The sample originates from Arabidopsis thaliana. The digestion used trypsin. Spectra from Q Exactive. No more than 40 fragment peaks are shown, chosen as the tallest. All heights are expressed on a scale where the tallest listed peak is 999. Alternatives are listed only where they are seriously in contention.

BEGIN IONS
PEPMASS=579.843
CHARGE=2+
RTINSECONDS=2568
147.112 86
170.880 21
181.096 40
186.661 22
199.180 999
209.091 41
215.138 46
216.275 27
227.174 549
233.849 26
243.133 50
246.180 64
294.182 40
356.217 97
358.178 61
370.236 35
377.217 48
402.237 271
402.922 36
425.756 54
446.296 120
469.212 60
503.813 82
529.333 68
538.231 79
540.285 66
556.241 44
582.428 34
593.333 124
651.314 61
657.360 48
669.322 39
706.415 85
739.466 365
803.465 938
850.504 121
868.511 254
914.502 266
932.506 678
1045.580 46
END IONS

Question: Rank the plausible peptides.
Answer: LIEPLM(ox)SLVK
Match confidence: 0.99

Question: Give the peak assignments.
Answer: 147.112 (y1), 199.180 (a2), 215.138 (int. IE-CO), 227.174 (b2), 243.133 (int. IE), 246.180 (y2), 356.217 (b3), 358.178 (int. PLM(ox)), 370.236 (y7-CH4SO++), 402.237 (y7++), 446.296 (y4), 529.333 (y5-CH4SO), 593.333 (y5), 657.360 (int. PLM(ox)SLV), 706.415 (y6), 739.466 (y7-CH4SO), 803.465 (y7), 868.511 (y8-CH4SO), 914.502 (y8-H2O), 932.506 (y8)

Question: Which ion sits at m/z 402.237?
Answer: Peak at m/z 402.237, assigned y7++: the last 7 residues (PLMSLVK), charge 2+.

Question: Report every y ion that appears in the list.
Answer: y1, y2, y4, y5, y6, y7 and y8.